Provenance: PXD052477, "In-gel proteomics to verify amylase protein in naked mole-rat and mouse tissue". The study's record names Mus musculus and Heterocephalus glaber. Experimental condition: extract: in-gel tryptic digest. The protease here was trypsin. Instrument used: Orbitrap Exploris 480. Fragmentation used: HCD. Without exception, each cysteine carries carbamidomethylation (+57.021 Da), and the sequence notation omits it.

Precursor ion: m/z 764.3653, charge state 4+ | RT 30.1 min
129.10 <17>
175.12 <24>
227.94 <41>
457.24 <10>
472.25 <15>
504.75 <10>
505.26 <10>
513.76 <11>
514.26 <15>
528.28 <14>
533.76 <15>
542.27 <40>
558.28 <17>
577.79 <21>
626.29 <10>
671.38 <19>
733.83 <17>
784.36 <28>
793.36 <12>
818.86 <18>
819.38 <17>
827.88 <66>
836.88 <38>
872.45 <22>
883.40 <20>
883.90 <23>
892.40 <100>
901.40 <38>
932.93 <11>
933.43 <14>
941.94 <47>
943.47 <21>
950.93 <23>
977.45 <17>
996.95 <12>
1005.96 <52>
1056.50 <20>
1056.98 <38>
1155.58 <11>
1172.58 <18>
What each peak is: -
Sequence: not identified
Observed mass: 3053.432 Da